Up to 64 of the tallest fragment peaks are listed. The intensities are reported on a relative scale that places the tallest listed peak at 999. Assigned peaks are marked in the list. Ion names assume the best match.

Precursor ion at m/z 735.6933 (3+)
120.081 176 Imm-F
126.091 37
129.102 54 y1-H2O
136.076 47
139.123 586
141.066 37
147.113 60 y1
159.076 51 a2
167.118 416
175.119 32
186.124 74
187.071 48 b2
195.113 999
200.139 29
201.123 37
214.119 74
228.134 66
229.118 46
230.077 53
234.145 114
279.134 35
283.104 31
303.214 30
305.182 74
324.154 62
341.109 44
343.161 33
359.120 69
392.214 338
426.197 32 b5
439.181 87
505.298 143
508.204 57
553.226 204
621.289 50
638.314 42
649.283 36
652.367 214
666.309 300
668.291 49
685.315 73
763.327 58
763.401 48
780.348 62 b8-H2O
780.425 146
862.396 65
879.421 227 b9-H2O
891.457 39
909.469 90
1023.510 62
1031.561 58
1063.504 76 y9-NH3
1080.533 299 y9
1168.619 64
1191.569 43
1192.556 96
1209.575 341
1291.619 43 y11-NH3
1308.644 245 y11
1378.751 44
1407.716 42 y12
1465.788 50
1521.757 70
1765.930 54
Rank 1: ADAAPDEKVLDSGFREIEN[+0.9840]K
Match probability: 40%
Could also be: nothing close
Neutral mass: 2204.058 Da

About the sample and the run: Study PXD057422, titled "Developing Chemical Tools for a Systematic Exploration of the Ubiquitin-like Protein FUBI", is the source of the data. The sample material stems from Homo sapiens. Sample conditions: strain: HEK293T; material: cell lysate pulldown; extract: neutravidin affinity pulldown. Proteolysis was carried out with trypsin. The data come from Orbitrap Exploris 480. Where isotope peaks gave a fragment's charge, it was converted to its singly charged m/z.